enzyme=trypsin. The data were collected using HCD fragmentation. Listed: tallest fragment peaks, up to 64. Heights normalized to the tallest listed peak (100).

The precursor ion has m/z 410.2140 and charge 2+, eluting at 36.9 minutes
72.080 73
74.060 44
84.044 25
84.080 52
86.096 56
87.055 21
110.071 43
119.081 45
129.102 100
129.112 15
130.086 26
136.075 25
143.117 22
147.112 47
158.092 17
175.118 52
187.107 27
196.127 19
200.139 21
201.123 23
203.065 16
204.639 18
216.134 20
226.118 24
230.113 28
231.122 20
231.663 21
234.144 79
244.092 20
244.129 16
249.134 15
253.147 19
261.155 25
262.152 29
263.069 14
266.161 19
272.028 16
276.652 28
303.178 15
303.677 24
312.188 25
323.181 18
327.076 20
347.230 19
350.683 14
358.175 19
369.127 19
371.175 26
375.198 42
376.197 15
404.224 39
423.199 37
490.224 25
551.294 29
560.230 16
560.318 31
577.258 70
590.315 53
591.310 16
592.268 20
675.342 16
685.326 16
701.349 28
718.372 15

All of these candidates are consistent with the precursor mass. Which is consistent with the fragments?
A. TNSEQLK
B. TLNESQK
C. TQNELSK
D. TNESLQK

C.

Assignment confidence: 95%
Identified fragments: 74.060 a1, 84.044 immonium E-18, 84.080 immonium K-17, 86.096 immonium L/I, 87.055 immonium N, 129.102 y1-18, 130.086 y1-17, 147.112 y1, 216.134 y2-18, 230.113 b2, 234.144 y2, 347.230 y3, 350.683 y6-18^2, 590.315 y5, 701.349 y6-17, 718.372 y6